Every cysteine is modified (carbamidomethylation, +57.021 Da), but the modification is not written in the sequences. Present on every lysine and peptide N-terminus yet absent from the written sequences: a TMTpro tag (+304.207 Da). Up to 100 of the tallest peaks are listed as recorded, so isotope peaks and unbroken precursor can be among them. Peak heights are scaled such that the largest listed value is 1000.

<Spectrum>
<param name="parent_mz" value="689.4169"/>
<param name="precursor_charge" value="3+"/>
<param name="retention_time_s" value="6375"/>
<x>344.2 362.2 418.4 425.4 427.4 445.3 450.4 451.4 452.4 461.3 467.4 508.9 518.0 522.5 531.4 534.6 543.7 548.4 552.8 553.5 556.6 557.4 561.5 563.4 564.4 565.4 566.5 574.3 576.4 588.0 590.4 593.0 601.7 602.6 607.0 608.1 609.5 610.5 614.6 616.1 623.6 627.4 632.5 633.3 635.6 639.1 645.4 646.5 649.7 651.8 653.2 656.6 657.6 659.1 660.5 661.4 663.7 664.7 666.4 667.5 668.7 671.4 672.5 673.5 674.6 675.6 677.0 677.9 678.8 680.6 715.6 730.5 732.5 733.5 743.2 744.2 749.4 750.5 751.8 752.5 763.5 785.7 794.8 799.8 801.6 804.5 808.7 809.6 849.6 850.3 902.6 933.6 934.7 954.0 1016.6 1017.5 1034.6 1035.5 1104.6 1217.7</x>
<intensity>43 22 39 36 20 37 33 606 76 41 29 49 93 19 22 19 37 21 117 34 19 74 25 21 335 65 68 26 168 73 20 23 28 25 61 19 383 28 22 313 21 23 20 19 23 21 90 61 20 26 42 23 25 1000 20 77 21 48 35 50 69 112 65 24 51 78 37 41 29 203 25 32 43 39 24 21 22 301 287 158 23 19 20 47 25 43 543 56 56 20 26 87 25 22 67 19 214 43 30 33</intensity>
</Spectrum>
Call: ILAQATSDLVN(+0.98)AIK
Estimated confidence: 95%
Mods: deamidation on N11
Chemical formula: C80[13C]14H162N18[15N]4O28
Share of listed intensity explained: 50%
Cleavages seen: 10 of 13
Neutral mass: 2065.229 Da
Order not shown by the fragments: A3-Q4, S7-D8, N11-A12
Fragment annotation: 451.4 y1 +K, 564.4 y2 +I, 750.5 y4 +N(+0.98)A, 849.6 y5 +V, 418.4 b1 +I, 531.4 b2 +L, 730.5 b4 +AQ, 801.6 b5 +A, 902.6 b6 +T, 1104.6 b8 +SD, 552.8 b8^2, 1217.7 b9 +L, 609.5 b9^2, 659.1 b10^2 +V, 751.8 b12^2 +N(+0.98)A, 808.7 b13^2 +I, 452.4 y1 isotope, 565.4 y2 isotope

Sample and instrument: The biological source of the sample is Rattus norvegicus. Sample details: material: neurointermediate lobe of pituitary; strain: Sprague Dawley; fraction: 10. enzyme=trypsin. Spectra were recorded on Orbitrap Fusion Lumos using CID fragmentation. Fragment m/z values are accurate only to about 0.5.